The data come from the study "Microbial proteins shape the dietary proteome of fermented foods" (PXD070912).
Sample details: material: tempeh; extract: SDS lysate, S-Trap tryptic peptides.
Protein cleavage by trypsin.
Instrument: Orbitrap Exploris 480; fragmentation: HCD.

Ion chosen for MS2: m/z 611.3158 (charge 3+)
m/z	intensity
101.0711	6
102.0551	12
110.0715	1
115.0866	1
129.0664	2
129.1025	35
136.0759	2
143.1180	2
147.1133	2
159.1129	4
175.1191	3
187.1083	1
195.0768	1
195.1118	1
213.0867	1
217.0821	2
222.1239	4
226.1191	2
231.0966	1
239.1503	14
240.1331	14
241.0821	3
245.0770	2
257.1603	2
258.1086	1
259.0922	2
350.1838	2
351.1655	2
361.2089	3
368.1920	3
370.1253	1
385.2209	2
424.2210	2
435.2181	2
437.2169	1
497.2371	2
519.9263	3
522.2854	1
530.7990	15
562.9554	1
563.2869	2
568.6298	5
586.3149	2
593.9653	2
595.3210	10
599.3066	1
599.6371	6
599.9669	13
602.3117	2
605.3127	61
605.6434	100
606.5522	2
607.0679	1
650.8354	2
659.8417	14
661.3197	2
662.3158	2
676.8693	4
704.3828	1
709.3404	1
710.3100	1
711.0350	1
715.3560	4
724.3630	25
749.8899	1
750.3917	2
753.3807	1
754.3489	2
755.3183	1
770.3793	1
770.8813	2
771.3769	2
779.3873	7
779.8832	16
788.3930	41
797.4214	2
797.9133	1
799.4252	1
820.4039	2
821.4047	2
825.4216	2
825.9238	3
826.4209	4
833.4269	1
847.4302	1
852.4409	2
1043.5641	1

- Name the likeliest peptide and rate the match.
  QKQEEEPLEVQRYR, 0.99

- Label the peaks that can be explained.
    101.0711 a1
  102.0551 imm E
  136.0759 imm Y
  175.1191 y1
  231.0966 internal EE-CO
  239.1503 b2-H2O
  240.1331 b2-NH3
  241.0821 internal EE-H2O
  257.1603 b2
  258.1086 internal QE
  259.0922 internal EE
  361.2089 y5++
  368.1920 b3-NH3
  385.2209 b3
  497.2371 b4-NH3
  522.2854 y8-NH3++
  530.7990 y8++
  568.6298 y13+++
  586.3149 y9-H2O++
  595.3210 y9++
  605.3127 parent-H2O+++
  605.6434 parent-NH3+++
  650.8354 y10-H2O++
  659.8417 y10++
  661.3197 b11-NH3++
  704.3828 y5-NH3
  715.3560 y11-H2O++
  724.3630 y11++
  755.3183 b6-NH3
  779.3873 y12-H2O++
  779.8832 y12-NH3++
  788.3930 y12++
  820.4039 b13-H2O++
  833.4269 y6-NH3
  852.4409 y13++
  1043.5641 y8-NH3